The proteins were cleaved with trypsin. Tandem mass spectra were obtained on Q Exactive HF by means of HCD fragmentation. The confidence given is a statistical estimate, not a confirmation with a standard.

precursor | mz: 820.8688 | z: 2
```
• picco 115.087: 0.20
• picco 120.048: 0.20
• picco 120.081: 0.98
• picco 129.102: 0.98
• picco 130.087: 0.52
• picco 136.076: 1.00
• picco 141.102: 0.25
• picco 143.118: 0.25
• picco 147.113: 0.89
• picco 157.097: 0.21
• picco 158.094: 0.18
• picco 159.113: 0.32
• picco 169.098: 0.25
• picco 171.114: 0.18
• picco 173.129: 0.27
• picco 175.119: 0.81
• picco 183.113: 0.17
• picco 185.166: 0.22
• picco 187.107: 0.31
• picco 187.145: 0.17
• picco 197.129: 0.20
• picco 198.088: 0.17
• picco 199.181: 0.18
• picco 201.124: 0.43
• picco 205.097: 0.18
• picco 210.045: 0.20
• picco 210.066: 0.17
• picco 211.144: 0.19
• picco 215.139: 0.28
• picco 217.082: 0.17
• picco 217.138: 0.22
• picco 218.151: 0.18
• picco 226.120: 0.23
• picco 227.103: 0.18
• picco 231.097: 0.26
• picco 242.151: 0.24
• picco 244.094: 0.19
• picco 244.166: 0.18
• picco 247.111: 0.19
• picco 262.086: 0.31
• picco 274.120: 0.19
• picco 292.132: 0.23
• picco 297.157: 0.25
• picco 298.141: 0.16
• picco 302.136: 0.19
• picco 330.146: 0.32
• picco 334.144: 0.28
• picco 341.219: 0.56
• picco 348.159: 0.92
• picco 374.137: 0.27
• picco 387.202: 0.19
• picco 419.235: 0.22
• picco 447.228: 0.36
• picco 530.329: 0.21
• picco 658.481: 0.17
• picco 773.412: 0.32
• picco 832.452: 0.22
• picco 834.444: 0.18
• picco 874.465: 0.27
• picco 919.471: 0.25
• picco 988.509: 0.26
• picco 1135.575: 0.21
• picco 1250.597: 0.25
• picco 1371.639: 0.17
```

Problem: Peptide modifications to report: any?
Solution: Yep: oxidation on M1.

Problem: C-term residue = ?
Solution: R, that is, arginine.

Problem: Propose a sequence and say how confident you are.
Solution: M[Oxidation]NEDFNTGADLIER [0.99]

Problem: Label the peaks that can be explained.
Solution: 120.048 is a1, 120.081 is imm(F), 158.094 is y1-NH3, 175.119 is y1, 198.088 is b2-CH4SO, 244.094 is int. GAD, 262.086 is b2, 530.329 is y4, 773.412 is y7, 874.465 is y8, 988.509 is y9, 1135.575 is y10, 1250.597 is y11

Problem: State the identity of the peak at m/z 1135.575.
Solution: The m/z 1135.575 peak is y10, meaning the last 10 residues (FNTGADLIER), charge 1+.

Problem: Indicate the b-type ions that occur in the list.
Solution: b2.